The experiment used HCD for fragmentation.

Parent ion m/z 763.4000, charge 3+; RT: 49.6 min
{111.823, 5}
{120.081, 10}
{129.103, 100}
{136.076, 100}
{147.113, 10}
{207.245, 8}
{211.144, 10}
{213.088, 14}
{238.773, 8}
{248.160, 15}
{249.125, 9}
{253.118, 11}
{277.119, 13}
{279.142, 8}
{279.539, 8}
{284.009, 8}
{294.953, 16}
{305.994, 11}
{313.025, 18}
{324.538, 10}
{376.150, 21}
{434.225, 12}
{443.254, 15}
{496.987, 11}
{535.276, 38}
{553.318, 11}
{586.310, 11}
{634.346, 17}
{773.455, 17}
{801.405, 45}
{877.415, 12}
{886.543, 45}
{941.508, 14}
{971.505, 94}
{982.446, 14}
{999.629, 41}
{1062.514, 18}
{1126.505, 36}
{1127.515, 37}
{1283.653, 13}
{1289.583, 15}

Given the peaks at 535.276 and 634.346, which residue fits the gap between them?
The spacing of 99.070 matches valine (V), whose residue mass is 99.068.

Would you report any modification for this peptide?
Yes, record oxidation on M15.

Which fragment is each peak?
| m/z | ion |
|---|---|
| 147.113 | y1+ +K |
| 248.160 | y2+ +T |
| 434.225 | y4+ +GE |
| 535.276 | y5+ +T |
| 634.346 | y6+ +V |
| 982.446 | y9+ +SNM(ox) |
| 1126.505 | y11+ +GS |
| 1289.583 | y12+ +Y |
| 773.455 | b7+ |
| 886.543 | b8+ +I |
| 999.629 | b9+ +L |
| 129.103 | y1-H2O+ |
| 877.415 | y8-H2O+ |
| 1062.514 | y11-CH4SO+ |
| 136.076 | imm Y |
| 1127.515 | y11+ isotope |

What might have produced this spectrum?
LKPLGTYILYGSSNM(ox)VTGETK
How sure: almost certain